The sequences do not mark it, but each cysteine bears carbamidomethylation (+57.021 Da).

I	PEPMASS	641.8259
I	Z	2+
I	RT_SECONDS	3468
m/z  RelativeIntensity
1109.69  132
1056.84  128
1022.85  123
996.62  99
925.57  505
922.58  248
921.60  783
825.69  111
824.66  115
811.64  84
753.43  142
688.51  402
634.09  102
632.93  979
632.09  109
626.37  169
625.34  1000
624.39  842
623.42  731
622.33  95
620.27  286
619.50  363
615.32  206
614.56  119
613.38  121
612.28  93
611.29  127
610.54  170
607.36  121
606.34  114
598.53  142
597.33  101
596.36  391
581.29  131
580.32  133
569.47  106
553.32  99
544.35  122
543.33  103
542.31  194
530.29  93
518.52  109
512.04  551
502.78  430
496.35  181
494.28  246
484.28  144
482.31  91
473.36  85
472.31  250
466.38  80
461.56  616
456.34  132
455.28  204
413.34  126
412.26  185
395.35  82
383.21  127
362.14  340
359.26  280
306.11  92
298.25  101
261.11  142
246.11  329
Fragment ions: y2 246.11; y4 472.31; y7 753.43; y8 824.66; y9 921.60; y9(2+) 461.56; y10(2+) 512.04; b2 261.11; b3 362.14; b5 530.29; y4-17 455.28; y6-18 622.33; b6-18 625.34; prec-18(2+) 632.93; y4+i 473.36; b6-18+i 626.37; y9+i 922.58
Peptide call: METPAIPAPEAR
Match probability: 99%
PTMs: none; Molecular formula: C55H91N15O18S; Intensity explained: 41%; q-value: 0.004; From protein: Branched-chain amino acid ABC transporter permease (HNV28_07320, A0A7Y4MQ68); Precursor neutral mass: 1281.637 Da; Order not shown by the fragments: M1-E2, I6-A8, P9-E10, A11-R12

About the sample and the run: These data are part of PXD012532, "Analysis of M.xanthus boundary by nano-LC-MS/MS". The sample originates from Myxococcus xanthus DK 1622. Sample conditions: strain: DK1622; material: colony cells from interaction zone; medium: CTT agar (1.5%); pairing: wild type with wild type (non-boundary); genotype: wild type. Proteins were digested with trypsin. Instrument = LTQ Orbitrap Velos; fragmentation = CID. Fragment masses are of low resolution, good to about 0.5 m/z.